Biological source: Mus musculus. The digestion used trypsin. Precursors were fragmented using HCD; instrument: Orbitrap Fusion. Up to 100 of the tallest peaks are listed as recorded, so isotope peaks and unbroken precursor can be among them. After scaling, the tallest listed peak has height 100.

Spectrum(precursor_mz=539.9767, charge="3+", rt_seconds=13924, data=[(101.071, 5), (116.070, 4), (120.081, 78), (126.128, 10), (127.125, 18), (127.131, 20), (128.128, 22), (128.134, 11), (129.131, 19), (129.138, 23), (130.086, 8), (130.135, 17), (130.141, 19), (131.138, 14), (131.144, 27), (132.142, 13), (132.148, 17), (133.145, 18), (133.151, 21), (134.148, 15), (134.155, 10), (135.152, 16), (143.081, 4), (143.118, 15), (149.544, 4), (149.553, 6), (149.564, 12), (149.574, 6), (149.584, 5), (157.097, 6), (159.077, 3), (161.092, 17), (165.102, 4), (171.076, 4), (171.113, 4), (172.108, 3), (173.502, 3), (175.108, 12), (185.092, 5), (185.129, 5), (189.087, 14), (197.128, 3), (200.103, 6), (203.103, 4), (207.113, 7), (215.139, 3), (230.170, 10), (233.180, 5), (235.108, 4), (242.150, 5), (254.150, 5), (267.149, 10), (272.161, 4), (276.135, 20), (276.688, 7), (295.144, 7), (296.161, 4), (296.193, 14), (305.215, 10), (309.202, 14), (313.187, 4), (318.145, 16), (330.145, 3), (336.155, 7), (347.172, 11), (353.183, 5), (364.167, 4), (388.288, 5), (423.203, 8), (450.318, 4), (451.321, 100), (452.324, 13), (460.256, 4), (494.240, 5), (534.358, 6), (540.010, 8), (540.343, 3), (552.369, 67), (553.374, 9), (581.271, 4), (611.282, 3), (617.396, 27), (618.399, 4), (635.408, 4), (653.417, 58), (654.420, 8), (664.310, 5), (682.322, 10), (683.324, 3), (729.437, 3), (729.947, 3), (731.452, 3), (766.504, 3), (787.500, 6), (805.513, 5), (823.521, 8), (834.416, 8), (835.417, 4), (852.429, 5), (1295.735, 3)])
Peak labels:
y1+ 451.321
y2+ 552.369
y2++ 276.688
y3+ 653.417
y4+ 766.504
y5+ 823.521
b2+ 189.087
b3+ 336.155
b5+ 611.282
b6+ 682.322
b8+ 852.429
y2-H2O+ 534.358
y3-H2O+ 635.408
y5-H2O+ 805.513
b2-H2O+ 171.076
b3-H2O+ 318.145
b6-H2O+ 664.310
b8-H2O+ 834.416
a2+ 161.092
internal-LG-CO 143.118
internal-LG 171.113
internal-QA-CO 172.108
internal-TT-CO 175.108
internal-TT-H2O 185.092
internal-AL 185.129
internal-IT-H2O 197.128
internal-QA 200.103
internal-TT 203.103
internal-SF-CO 207.113
internal-IT 215.139
internal-SF 235.108
internal-ALG 242.150
internal-GIT-H2O 254.150
internal-FF-CO 267.149
internal-GIT 272.161
internal-FQ 276.135
internal-FF 295.144
internal-QAL 313.187
internal-FQA 347.172
internal-FFQ 423.203
internal-FQAL 460.256
internal-FFQA 494.240
imm(Q) 101.071
imm(F) 120.081
whole tag 305.215
reporter 126.128
reporter 127.125
reporter 127.131
reporter 128.128
reporter 128.134
reporter 129.131
reporter 129.138
reporter 130.135
reporter 130.141
reporter 131.138
reporter 131.144
reporter 132.142
reporter 132.148
reporter 133.145
reporter 133.151
reporter 134.148
reporter 134.155
reporter 135.152
y1+ iso1 452.324
y2+ iso1 553.374
y3+ iso1 654.420
b6+ iso1 683.324
b8-H2O+ iso1 835.417
Sequence: TSFFQALGITTK[+304.2071]
Confidence: almost certain
Modifications: a TMTpro tag on K12
Monoisotopic mass: 1616.9098 Da
Share of listed intensity explained: 83%
Bonds covered: 9 of 11
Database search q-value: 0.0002
From protein: Large ribosomal subunit protein uL10 (Rplp0, P14869)
Location: 135-146
Species: Mus musculus
Measured neutral mass: 1616.908 Da